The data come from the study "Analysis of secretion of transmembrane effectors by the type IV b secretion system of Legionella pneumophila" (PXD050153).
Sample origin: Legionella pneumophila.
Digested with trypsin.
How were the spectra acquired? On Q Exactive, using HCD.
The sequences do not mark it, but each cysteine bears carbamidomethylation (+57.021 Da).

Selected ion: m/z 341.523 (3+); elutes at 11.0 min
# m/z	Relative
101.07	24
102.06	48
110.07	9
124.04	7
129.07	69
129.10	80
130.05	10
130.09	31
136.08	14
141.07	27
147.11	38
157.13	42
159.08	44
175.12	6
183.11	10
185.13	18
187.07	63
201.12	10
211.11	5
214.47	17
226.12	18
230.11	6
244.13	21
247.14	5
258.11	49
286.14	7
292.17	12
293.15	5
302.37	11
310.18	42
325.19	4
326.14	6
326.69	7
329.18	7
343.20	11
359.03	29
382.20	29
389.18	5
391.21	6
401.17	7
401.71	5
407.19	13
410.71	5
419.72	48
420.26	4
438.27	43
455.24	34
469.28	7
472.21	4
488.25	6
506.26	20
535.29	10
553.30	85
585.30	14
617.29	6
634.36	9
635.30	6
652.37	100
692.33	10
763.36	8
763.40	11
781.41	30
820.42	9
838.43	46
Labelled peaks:
  652.37 y5
  553.30 y4
  129.10 y1-18
  129.07 int(AG)
  187.07 int(GE)
  258.11 int(AGE)
  419.72 y7(2+)
  102.06 Imm-E
  838.43 y7
  159.08 int(GE-28)
  438.27 y3
  310.18 y2
  157.13 a2
  147.11 y1
  455.24 y8(2+)
  130.09 y1-17
  781.41 y6
  382.20 y6-18(2+)
  101.07 int(AG-28)
  244.13 int(DK)
  506.26 int(VDKY)
  185.13 b2
  136.08 Imm-Y
  407.19 int(DKY)
  292.17 y2-18
  763.40 y6-18
  343.20 int(VDK)
  535.29 y4-18
  820.42 y7-18
  634.36 y5-18
  326.69 y5(2+)
  401.17 int(GEVD)
  286.14 int(GEV)
  391.21 y6(2+)
  410.71 y7-18(2+)
  293.15 y2-17
  420.26 y3-18
Possible peptides:
1. IAGEVDKYK (confident)
Molecular formula: C46H75N11O15
Explained intensity: 82%
Cleavages seen: 8 of 8
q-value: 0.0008
Measured neutral mass: 1021.547 Da